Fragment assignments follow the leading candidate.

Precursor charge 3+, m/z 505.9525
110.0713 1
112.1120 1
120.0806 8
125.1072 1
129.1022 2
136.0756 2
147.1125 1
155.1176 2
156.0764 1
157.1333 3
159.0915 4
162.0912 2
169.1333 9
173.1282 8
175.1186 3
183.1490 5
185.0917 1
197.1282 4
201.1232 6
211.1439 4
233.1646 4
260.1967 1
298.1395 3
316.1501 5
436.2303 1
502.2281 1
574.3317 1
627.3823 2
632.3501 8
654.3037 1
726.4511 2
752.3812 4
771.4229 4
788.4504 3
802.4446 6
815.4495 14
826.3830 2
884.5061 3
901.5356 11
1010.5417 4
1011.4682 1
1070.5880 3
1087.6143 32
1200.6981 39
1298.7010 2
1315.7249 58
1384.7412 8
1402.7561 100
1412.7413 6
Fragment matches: y1 at 175.1186, y4 at 436.2303, y6 at 632.3501, y7 at 788.4504, y8 at 901.5356, y9 at 1087.6143, y10 at 1200.6981, y11 at 1315.7249, y12 at 1402.7561, b2 at 201.1232, b3 at 316.1501, y7-17 at 771.4229, y9-17 at 1070.5880, y11-17 at 1298.7010, y12-18 at 1384.7412, b3-18 at 298.1395, a2 at 173.1282, int. PV-28 at 169.1333, int. PV at 197.1282, int. SDLW at 502.2281, F immonium at 120.0806, W immonium at 159.0915
Peptide matches:
#1 LSDLWIRPVFGGR	confident, 99%
Modifications: none
Formula: C71H110N20O17
Mass error: -0.1 ppm
Backbone bonds with an ion: 9 of 12
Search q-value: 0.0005
Order taken from the database: P8-V9, F10-G12

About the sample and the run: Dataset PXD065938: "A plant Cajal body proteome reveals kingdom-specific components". Species of origin: Nicotiana benthamiana. Sample details: material: leaf nuclear fractions and isolated Cajal bodies; extract: fluorescence-activated sorted nuclei and particles, crosslink reversed; method: label-free, Orbitrap Exploris 480, top20 HCD; pooled peak list. Protein digestion was performed with trypsin. The peak lists were processed by MaxQuant, which moves fragments of known charge to their 1+ m/z.